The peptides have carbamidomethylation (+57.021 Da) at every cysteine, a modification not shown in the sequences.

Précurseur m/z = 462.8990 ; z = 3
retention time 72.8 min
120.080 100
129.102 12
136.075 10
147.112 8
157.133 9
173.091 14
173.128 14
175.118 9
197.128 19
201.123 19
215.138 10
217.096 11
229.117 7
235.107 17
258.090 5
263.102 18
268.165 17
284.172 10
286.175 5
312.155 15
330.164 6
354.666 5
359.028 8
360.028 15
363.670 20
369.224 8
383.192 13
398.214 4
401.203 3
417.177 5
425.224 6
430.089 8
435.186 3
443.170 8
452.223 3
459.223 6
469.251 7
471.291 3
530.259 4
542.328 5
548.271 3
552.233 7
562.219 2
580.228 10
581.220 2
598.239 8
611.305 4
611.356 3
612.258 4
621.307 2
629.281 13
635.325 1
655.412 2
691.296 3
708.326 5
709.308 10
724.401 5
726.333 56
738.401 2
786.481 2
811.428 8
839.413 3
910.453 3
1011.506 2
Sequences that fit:
1. FDLTAIPCANHK (99%)
PTMs: only the fixed ones
Formula: C61H95N17O18S
Calculated mass: 1385.6762 Da
Error: -0.7 ppm
Bond coverage: 10 of 11
Observed mass: 1385.675 Da
Order taken from the database: F1-D2
Assigned peaks: 120.08 immonium F, 726.33 y6, 363.67 y6(2+), 201.12 internal-DL-CO, 197.13 internal-LT-H2O, 263.10 b2, 268.17 internal-LTA-H2O, 235.11 a2, 312.16 internal-DLT-H2O, 173.09 internal-TA, 629.28 y5, 129.10 y1-H2O, 215.14 internal-LT, 284.17 y2, 709.31 y6-NH3, 580.23 internal-PCANH, 443.17 internal-PCAN, 147.11 y1, 469.25 y4, 229.12 internal-DL, 330.16 internal-DLT, 459.22 b4-H2O, 258.09 internal-PC, 286.18 internal-LTA, 398.21 y3, 530.26 b5-H2O, 611.31 y11-H2O(2+), 612.26 y5-NH3, 452.22 y4-NH3, 401.20 internal-DLTA, 839.41 y7, 910.45 y8, 548.27 b5, 1011.51 y9

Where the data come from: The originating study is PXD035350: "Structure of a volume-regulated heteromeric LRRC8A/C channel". Species in the dataset: Homo sapiens and Mus musculus. The proteins were cleaved with trypsin. The instrument was Orbitrap Exploris 480.